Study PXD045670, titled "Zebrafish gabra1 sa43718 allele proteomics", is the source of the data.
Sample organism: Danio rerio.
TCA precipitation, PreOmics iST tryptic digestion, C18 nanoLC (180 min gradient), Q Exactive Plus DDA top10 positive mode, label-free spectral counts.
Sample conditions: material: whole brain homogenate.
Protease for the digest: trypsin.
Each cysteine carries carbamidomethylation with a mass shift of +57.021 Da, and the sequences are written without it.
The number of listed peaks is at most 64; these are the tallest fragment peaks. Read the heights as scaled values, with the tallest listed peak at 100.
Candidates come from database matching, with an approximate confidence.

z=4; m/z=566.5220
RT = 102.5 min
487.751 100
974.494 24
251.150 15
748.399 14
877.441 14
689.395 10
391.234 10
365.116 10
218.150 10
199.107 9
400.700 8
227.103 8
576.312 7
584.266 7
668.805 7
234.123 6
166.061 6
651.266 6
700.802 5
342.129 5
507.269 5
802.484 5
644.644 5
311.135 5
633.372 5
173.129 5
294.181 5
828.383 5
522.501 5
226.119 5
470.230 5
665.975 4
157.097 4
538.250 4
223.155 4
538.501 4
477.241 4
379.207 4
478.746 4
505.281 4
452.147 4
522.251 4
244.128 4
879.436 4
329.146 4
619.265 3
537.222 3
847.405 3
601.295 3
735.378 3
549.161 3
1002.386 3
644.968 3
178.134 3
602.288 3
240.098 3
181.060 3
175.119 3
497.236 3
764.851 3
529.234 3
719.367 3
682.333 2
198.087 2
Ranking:
#1 LHQQIDKVDEERYDM[+15.9949]EAK | probable
Elemental formula: C95H151N27O35S
Monoisotopic mass: 2262.0587 Da
Precursor mass error: +0.1 ppm
Explained intensity: 18%
Cleavages seen: 9 of 17
Source protein: Troponin I type 2a (Skeletal, fast), tandem duplicate 4 isoform X1 (tnni2a.4, A0A8M2BA47)
Position in protein: 66-83
Organism: Danio rerio
Observed mass: 2262.059 Da
Order not shown by the fragments: I5-D6, D9-E10, E11-E16, A17-K18
Labelled peaks: 218.150 y2 | 529.234 y8^2 | 651.266 y10^2 | 700.802 y11^2 | 764.851 y12^2 | 538.250 y17^4 | 251.150 b2 | 379.207 b3 | 507.269 b4 | 735.378 b6 | 497.236 y8-CH4SO^2 | 619.265 y10-CH4SO^2 | 668.805 y11-CH4SO^2 | 223.155 a2 | 538.501 y17^4 M+1
Looks chimeric with: GVPEDKNPFK (2+), giving 157.097 b2 | 294.181 y2 | 391.234 y3 | 633.372 y5 | 748.399 y6 | 877.441 y7 | 974.494 y8